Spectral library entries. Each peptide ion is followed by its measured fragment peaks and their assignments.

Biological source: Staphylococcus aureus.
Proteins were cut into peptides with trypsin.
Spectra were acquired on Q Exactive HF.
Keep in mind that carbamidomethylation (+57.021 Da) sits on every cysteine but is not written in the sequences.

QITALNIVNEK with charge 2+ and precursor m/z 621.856
86.097;50 [immonium L/I]  87.056;5 [immonium N]  101.071;17 [a1]
102.055;7 [immonium E]  129.066;49  129.102;20 [y1-H2O]
130.086;15 [y1-NH3]  141.066;5  145.097;17 [int. TA-CO]
147.113;23 [y1]  152.107;6  157.134;10 [int. AL-CO]
169.134;20  173.092;19 [int. TA]  185.129;9 [int. AL]
196.145;85  197.129;77  200.140;19 [int. LN-CO]
214.119;8 [int. VN]  214.155;100 [a2]  216.098;5 [int. NE-CO]
224.139;22 [b2-H2O]  225.124;15 [b2-NH3]  226.082;5 [int. NE-H2O]
228.134;43 [int. LN]  240.134;8  242.150;16 [b2]
244.093;12 [int. NE]  258.145;22 [y2-H2O]  276.155;21 [y2]
286.140;16  286.176;7 [int. ITA]  299.171;16 [int. ALN]
308.160;40  325.187;14 [b3-H2O]  326.171;46 [b3-NH3]
327.203;12 [int. NIV]  341.218;13 [int. LNI]  343.161;7 [int. VNE]
351.203;14  355.161;8  373.172;25 [y3-NH3]
378.214;5  379.197;24  382.209;6
390.198;63 [y3]  396.224;14 [b4-H2O]  397.207;13 [b4-NH3]
400.219;20 [int. TALN]  412.256;7 [int. ALNI]  472.240;7 [y4-NH3]
485.308;6  489.267;46 [y4]  496.276;6
509.309;7 [b5-H2O]  513.303;12  570.288;5
602.351;18 [y5]  699.367;6 [y6-NH3]  716.394;28 [y6]
736.435;14 [b7-H2O]  829.478;17 [y7]  900.515;10 [y8]
1001.562;18 [y9]
ID confidence: 0.99

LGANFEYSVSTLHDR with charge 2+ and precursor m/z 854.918
120.081;100 [immonium F]  129.066;9 [int. GA]  129.103;15
136.076;23 [immonium Y]  147.113;13  158.092;10 [y1-NH3]
169.134;12  171.113;45 [b2]  175.119;78 [y1]
181.097;11  197.129;13  199.108;9
216.098;14  217.097;13  223.108;9
226.082;9  228.135;9  233.165;22
234.124;15 [int. NF-CO]  235.108;37  238.118;15
242.150;16 [b3]  243.109;12 [int. GAN]  244.093;16
249.123;11 [int. FE-CO]  253.094;9 [int. HD]  256.129;11
261.159;16  262.118;12 [int. NF]  263.103;13
277.119;14 [int. FE]  290.146;16 [y2]  309.156;12
311.171;15  331.198;26  344.161;12
357.176;9  362.173;10  380.193;8
391.160;11 [int. NFE]  392.144;11  410.178;18 [y3-NH3]
427.206;25 [y3]  458.239;16  476.252;8
497.240;8  500.225;9  540.290;14 [y4]
641.337;19 [y5]  728.369;79 [y6]  827.438;38 [y7]
914.469;92 [y8]  952.456;12  1040.465;13
1041.467;24  1059.521;11 [y9-H2O]  1060.512;9 [y9-NH3]
1077.533;98 [y9]  1148.579;8  1188.562;15 [y10-H2O]
1205.597;10  1206.576;69 [y10]  1353.644;26 [y11]
1468.677;9
ID confidence: 0.99

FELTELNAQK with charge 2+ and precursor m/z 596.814
84.045;5 [immonium E-H2O]  84.081;6 [immonium K-NH3]  86.097;23 [immonium L/I]
101.071;4 [immonium Q]  102.055;9 [immonium E]  103.055;3
104.053;2  110.072;4  120.081;100 [immonium F]
129.102;10 [y1-H2O]  130.086;5 [y1-NH3]  136.076;4
147.113;7 [y1]  173.129;9  186.092;9
187.089;2  187.144;5 [int. LT-CO]  197.129;6 [int. LT-H2O]
200.103;3 [int. AQ]  201.123;9  203.103;2 [int. TE-CO]
204.102;2  213.087;2 [int. TE-H2O]  215.139;8 [int. LT]
225.123;2 [int. EL-H2O]  228.134;4 [int. LN]  231.098;6 [int. TE]
231.113;2  233.165;9  235.093;2
239.150;2  240.134;2  243.134;2 [int. EL]
249.124;55 [a2]  257.161;5 [y2-H2O]  258.145;8 [y2-NH3]
261.159;3  263.088;2  275.171;5 [y2]
277.118;33 [b2]  299.172;3 [int. LNA]  311.171;2
314.146;3 [int. NAQ]  326.170;5 [int. ELT-H2O]  339.167;4 [int. ELN-H2O]
344.181;5 [int. ELT]  346.208;10 [y3]  349.195;2
357.176;2 [int. ELN]  359.192;3  410.202;3
426.199;2  428.214;2 [int. ELNA]  437.204;2
443.225;4 [y4-NH3]  458.224;2 [int. TELN]  460.251;9 [y4]
529.262;3  573.336;8 [y5]  642.346;2
684.367;2 [y6-H2O]  702.378;6 [y6]  803.426;10 [y7]
916.510;6 [y8]
ID confidence: 0.99

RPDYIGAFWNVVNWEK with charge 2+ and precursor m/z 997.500
147.113;57 [y1]  159.092;98 [immonium W]  175.119;25
185.165;62  199.108;23  200.139;23
201.087;21  213.160;51  214.119;23
218.150;18  227.103;50  228.134;40
229.118;27  230.113;24  240.098;17
251.151;25  253.177;31  254.162;23 [b2]
258.145;46 [y2-H2O]  273.135;20  276.156;25 [y2]
284.103;18  301.130;45  342.202;30
369.188;65 [b3]  369.214;39  373.282;23
381.213;28  390.167;37  397.208;100
462.236;38 [y3]  468.282;33  496.277;99
502.325;22  527.262;19  532.248;18 [b4]
553.776;17 [b9++]  576.279;51 [y4]  583.273;37
610.797;22 [b10++]  625.319;80  640.347;24
660.331;18 [b11++]  675.347;20 [y5]  753.372;49
773.395;35 [b7]  846.411;17  884.420;33
892.471;23 [a8]  920.463;82 [b8]  964.407;20
1047.481;31  1078.551;18 [a9]  1106.539;30 [b9]
1129.529;49  1220.586;73 [b10]  1230.577;22
1273.578;57  1291.659;53 [a11]  1319.663;36 [b11]
1390.728;50 [a12]  1418.727;26 [b12]  1532.766;36 [b13]
1533.766;39 [b13 isotope]
ID confidence: 0.99